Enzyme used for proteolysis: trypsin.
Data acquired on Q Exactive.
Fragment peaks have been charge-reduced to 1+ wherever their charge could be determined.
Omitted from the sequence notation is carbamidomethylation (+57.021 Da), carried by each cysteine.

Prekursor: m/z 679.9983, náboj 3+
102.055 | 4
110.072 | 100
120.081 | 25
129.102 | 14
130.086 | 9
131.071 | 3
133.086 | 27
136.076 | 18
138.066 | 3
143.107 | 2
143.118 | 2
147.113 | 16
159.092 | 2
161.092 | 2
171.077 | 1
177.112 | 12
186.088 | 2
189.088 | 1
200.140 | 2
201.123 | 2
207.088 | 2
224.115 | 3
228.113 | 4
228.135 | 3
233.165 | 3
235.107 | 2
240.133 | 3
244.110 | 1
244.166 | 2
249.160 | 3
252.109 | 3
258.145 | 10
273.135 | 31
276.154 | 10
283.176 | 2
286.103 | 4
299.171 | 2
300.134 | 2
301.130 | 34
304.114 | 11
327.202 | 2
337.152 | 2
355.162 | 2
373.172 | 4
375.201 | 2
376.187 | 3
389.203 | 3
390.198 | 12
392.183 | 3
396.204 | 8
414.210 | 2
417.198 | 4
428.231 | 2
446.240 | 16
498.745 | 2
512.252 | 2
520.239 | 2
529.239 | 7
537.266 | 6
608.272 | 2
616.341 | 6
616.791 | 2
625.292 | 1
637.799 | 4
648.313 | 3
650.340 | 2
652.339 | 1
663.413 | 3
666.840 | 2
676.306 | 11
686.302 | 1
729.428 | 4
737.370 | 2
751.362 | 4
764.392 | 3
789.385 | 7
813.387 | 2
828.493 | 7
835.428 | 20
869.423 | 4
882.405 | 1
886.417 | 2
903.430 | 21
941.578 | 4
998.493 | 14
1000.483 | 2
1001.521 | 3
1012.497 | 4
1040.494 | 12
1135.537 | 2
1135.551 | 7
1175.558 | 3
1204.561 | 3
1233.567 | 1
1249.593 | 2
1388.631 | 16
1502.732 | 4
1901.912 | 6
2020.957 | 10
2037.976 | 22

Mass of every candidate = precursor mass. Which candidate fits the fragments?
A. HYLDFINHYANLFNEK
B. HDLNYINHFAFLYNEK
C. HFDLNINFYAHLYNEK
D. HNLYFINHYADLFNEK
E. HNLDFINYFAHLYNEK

A: HYLDFINHYANLFNEK.

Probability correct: 99%
Fragment assignments: imm. E 102.06 | imm. H 110.07 | imm. F 120.08 | y1-H2O 129.10 | y1-NH3 130.09 | imm. Y 136.08 | y1 147.11 | int AN 186.09 | int IN-CO 200.14 | int NH-CO 224.12 | int IN 228.14 | int YA 235.11 | int NH 252.11 | y2-H2O 258.15 | a2 273.14 | y2 276.15 | int ANL 299.17 | b2 301.13 | y3-NH3 373.17 | int FIN 375.20 | int LDF 376.19 | y3 390.20 | int YLD 392.18 | b3-H2O 396.20 | b3 414.21 | int ANLF 446.24 | y4-NH3 520.24 | b4 529.24 | y4 537.27 | y10-NH3²⁺ 616.79 | y10²⁺ 625.29 | b10²⁺ 637.80 | a5 648.31 | y5 650.34 | b5 676.31 | b11-NH3²⁺ 686.30 | b12²⁺ 751.36 | y6 764.39 | b6 789.39 | y7 835.43 | y14²⁺ 869.42 | b7-NH3 886.42 | b7 903.43 | y8 998.49 | a8 1012.50 | b8 1040.49 | y9 1135.55 | y10 1249.59 | b11 1388.63 | precursor 2037.98